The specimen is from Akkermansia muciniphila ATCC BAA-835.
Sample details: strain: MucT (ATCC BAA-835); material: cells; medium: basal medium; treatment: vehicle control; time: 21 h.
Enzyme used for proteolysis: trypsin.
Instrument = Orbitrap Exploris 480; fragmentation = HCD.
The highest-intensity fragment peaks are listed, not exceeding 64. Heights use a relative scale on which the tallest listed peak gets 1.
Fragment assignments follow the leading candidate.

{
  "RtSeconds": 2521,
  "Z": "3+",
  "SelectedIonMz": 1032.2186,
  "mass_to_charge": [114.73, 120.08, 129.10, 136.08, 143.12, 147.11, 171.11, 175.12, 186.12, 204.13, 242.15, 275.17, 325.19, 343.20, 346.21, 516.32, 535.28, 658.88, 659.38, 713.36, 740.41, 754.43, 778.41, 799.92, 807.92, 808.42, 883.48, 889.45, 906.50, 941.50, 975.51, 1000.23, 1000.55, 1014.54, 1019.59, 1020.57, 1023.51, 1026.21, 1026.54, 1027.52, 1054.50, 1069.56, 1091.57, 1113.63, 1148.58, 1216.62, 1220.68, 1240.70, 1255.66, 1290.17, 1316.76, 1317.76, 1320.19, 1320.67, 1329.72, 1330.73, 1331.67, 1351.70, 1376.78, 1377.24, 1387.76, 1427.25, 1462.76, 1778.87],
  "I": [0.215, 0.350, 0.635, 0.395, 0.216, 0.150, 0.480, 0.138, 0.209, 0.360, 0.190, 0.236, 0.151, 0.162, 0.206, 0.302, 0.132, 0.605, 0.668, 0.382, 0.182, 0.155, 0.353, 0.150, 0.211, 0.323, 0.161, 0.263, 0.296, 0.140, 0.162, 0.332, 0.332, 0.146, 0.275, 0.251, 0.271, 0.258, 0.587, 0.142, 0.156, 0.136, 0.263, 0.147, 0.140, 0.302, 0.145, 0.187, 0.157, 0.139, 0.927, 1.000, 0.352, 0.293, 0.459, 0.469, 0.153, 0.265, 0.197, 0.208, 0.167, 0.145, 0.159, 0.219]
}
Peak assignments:
120.08,immonium F
129.10,y1-H2O
136.08,immonium Y
143.12,a2
147.11,y1
171.11,b2
186.12,y2-H2O
204.13,y2
242.15,b3
275.17,y3
325.19,b4-H2O
343.20,b4
346.21,y4
516.32,y6
535.28,b10++
658.88,y13++
659.38,y13++ isotope
740.41,y14++
778.41,y8
808.42,b15++
906.50,y9
941.50,b9
975.51,y27+++
1019.59,y10
1026.21,parent-H2O+++
1026.54,parent-NH3+++
1069.56,b10
1216.62,b11
1255.66,y23++
1290.17,b23++
1316.76,y13
1317.76,y13 isotope
1320.19,y24++
1329.72,b12
1330.73,b12 isotope
1427.25,y26++
1462.76,y27++
1778.87,b16
Call: VAATLEEARQFIGNN(+0.98)YPTVLKFDGLAAGK (60%); or VAATLEEARQFIGN(+0.98)NYPTVLKFDGLAAGK (30%)
These differ only in where the modification sits.
Neutral mass: 3093.634 Da